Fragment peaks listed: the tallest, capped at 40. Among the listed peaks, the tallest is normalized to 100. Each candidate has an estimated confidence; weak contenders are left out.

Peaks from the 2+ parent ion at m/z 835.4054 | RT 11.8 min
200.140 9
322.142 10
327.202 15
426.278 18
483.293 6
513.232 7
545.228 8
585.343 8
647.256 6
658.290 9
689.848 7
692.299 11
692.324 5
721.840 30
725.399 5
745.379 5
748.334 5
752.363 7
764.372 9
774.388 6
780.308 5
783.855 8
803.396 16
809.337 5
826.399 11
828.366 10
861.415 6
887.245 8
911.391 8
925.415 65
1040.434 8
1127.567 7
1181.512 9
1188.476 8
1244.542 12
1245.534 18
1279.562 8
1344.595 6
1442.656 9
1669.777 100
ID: (+57.02)-AVVVGFDPHFSYM(+15.99)K [70%]
Neutral mass: 1668.796 Da
Labelled peaks: 200.140 a2 | 327.202 b3 | 426.278 b4 | 483.293 b5 | 721.840 y12 2+ | 745.379 b7 | 764.372 y6-CH4SO | 826.399 precursor-H2O 2+ | 828.366 y6 | 925.415 y7 | 1040.434 y8 | 1244.542 y10 | 1442.656 y12

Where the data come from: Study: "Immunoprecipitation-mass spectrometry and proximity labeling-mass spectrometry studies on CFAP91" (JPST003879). Taxon: Mus musculus. Sample conditions: method: nanoLC-MS/MS, timsTOF Pro. enzyme=trypsin.